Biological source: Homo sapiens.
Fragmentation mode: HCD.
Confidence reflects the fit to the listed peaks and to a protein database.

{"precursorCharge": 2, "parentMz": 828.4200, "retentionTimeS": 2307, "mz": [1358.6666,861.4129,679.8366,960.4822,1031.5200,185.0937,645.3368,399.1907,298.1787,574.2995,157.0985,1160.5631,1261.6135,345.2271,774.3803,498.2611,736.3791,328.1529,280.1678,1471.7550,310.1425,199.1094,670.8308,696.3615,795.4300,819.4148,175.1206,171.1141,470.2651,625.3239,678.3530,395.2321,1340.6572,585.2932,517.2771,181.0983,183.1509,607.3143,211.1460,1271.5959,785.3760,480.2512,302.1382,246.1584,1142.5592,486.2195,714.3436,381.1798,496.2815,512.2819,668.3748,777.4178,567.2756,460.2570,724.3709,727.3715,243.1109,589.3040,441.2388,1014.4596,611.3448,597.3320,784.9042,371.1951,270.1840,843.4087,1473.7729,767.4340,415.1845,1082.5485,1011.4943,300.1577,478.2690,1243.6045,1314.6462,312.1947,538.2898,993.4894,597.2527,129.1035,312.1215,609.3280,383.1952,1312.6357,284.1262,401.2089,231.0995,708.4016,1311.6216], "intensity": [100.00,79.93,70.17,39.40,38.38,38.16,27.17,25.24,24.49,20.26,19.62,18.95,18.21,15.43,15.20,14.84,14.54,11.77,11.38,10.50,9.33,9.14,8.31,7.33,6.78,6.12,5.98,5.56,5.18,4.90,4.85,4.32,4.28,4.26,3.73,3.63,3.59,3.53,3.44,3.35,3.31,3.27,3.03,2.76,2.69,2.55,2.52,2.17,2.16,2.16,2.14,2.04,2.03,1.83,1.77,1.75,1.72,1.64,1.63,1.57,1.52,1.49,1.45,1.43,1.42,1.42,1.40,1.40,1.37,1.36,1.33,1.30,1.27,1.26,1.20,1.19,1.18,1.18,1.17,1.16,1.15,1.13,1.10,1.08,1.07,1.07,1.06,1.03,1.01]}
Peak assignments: y1 +R 175.1206, y2 +A 246.1584, y3 +V 345.2271, y4 +D 460.2570, y5 +G 517.2771, y6 +G 574.2995, y7 +A 645.3368, y8 +E 774.3803, y9 +S 861.4129, y10 +V 960.4822, y11 +A 1031.5200, y12 +E 1160.5631, y13 +T 1261.6135, y14 +P 1358.6666, y14^2 679.8366, y15 +L 1471.7550, y15^2 736.3791, y16^2 +P 784.9042, b2 +SP 185.0937, b3 +L 298.1787, b4 +P 395.2321, b5 +T 496.2815, b6 +E 625.3239, b7 +A 696.3615, b8 +V 795.4300, b11 +SEA 1082.5485, b14 +GGD 1311.6216, y9-18 843.4087, y12-18 1142.5592, y13-18 1243.6045, y14-18 1340.6572, y14-18^2 670.8308, y15-18^2 727.3715, b3-18 280.1678, b5-18 478.2690, b6-18 607.3143, b7-18 678.3530, b8-18 777.4178, b10-18 993.4894, a2 157.0985, a3 270.1840, a6 597.3320, a8 767.4340, p-18^2 819.4148, int AV 171.1141, int PT-18 181.0983, int PL-28 183.1509, int PT 199.1094, int PL 211.1460, int TE 231.0995, int TEA-18 284.1262, int EAV 300.1577, int TEA 302.1382, int PTE-18 310.1425, int LPT 312.1947, int PTE 328.1529, int PTEA 399.1907, int TEAV 401.2089, int LPTE 441.2388, int PTEAV 498.2611, int PLPTE 538.2898, int PTEAVS 585.2932, int PLPTEA 609.3280, b14 13C 1312.6357
Hits:
1. SPLPTEAVSEAGGDVAR (confident)
Formula: C69H114N20O27
Matched intensity: 94%
Backbone bonds with an ion: 16 of 16
Protein's organism: Homo sapiens
Measured neutral mass: 1654.825 Da